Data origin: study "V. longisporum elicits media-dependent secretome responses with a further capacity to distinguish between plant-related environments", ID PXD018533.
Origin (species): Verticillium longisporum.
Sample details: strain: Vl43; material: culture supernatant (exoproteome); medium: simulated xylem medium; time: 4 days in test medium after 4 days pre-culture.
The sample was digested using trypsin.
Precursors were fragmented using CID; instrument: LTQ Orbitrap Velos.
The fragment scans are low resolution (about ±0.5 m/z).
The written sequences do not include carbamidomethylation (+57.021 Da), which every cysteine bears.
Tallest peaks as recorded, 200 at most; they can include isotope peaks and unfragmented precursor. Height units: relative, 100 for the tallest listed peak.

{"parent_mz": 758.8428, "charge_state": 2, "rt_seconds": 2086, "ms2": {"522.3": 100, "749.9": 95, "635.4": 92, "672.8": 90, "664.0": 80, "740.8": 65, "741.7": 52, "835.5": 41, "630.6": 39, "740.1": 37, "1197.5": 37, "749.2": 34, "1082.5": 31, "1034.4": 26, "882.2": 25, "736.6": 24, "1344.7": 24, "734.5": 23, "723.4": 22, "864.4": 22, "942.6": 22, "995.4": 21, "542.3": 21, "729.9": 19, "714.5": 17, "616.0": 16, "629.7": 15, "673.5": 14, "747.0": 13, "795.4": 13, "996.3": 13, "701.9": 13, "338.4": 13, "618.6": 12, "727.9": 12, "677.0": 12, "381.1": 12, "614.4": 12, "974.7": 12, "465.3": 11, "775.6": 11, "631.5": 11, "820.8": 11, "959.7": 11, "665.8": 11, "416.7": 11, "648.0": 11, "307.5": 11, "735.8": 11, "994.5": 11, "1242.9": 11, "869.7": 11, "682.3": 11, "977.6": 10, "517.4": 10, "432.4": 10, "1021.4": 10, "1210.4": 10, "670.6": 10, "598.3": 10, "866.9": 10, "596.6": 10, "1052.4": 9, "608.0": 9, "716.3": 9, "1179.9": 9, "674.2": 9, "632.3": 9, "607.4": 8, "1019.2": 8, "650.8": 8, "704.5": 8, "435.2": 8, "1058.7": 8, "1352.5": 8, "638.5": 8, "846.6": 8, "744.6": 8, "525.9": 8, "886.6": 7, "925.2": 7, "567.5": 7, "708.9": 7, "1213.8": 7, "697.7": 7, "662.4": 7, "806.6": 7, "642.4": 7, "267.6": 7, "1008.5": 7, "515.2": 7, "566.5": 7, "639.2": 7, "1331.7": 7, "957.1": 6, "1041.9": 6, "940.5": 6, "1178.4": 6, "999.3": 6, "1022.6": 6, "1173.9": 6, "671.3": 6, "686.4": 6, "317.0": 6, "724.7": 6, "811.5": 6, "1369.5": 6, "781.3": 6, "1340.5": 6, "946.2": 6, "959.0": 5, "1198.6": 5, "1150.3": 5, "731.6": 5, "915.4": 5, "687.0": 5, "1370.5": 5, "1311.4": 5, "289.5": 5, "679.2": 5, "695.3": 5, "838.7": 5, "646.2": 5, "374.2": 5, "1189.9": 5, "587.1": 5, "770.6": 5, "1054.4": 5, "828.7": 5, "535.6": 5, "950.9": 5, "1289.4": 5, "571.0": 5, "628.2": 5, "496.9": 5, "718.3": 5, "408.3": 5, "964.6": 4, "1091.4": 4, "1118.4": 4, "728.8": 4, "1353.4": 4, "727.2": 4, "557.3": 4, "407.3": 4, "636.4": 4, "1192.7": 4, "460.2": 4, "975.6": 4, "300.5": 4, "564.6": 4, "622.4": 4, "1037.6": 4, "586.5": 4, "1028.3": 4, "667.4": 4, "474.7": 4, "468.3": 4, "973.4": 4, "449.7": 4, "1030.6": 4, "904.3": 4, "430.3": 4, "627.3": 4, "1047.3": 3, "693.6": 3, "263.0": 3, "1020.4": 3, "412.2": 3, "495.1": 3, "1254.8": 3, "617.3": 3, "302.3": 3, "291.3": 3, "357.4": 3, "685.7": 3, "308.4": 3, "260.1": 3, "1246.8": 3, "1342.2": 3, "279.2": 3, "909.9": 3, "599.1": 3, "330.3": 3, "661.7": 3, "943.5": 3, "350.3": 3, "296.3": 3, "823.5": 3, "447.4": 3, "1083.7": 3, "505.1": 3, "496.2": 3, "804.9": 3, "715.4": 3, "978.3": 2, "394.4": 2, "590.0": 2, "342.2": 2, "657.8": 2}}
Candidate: TAFDSCTVLGGTCK, probability 0.99
PTMs: only the fixed ones
Intensity explained: 35%
Bonds covered: 9 of 13
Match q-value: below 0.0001
Stretches of unproven order: T1-A2, S5-C6, L9-G10, C13-K14
Peaks accounted for: 302.3 = b(3)-H2O, 407.3 = a(4), 408.3 = y(3), 435.2 = b(4), 465.3 = y(4), 522.3 = y(5) or b(5), 635.4 = y(6), 636.4 = y(6) iso1, 664.0 = y(12)-H2O++ or b(6)-H2O, 672.8 = y(12)++, 682.3 = b(6), 734.5 = y(7), 749.9 = p-H2O++, 835.5 = y(8), 864.4 = b(8)-H2O, 977.6 = b(9)-H2O or y(9)-H2O, 995.4 = b(9) or y(9), 1034.4 = b(10)-H2O, 1052.4 = b(10), 1082.5 = y(10), 1083.7 = y(10) iso1, 1197.5 = y(11), 1198.6 = y(11) iso1, 1210.4 = b(12), 1344.7 = y(12)